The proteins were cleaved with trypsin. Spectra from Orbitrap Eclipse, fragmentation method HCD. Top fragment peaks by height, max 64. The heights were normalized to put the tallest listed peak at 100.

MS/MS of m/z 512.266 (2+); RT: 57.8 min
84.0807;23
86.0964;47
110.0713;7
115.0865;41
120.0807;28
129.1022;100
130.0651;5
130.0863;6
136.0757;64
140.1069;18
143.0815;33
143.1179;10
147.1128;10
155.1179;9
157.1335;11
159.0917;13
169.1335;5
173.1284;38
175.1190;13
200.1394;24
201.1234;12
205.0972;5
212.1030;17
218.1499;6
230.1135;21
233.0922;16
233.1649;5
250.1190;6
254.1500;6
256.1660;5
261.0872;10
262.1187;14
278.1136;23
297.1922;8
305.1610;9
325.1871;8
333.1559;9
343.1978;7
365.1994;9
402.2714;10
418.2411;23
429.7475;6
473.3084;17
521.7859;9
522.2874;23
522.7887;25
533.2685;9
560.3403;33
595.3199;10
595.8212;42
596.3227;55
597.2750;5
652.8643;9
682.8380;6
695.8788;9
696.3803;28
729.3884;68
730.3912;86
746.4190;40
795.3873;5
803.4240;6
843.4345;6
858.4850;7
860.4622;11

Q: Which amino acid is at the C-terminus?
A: That is lysine (K).

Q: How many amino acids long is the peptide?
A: It has 8 residues.

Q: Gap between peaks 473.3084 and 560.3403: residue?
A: They sit 87.0319 apart, and that matches serine (S) (residue mass 87.0320).

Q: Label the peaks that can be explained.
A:
m/z 147.1128: y1 +K
m/z 218.1499: y2 +A
m/z 402.2714: y3 +K[Propionyl]
m/z 473.3084: y4 +A
m/z 560.3403: y5 +S
m/z 746.4190: y6 +W
m/z 860.4622: y7 +N
m/z 278.1136: b2 +YN
m/z 129.1022: y1-H2O
m/z 130.0863: y1-NH3
m/z 200.1394: y2-H2O
m/z 201.1234: y2-NH3
m/z 729.3884: y6-NH3
m/z 365.1994: y6-NH3 2+
m/z 843.4345: y7-NH3
m/z 261.0872: b2-NH3
m/z 250.1190: a2
m/z 325.1871: int SAK[Propionyl]-H2O
m/z 343.1978: int SAK[Propionyl]
m/z 84.0807: immonium K-NH3
m/z 136.0757: immonium Y
m/z 159.0917: immonium W

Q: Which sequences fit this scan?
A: YNWSAK[Propionyl]AK [strong, 90%]

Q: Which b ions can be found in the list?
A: b2.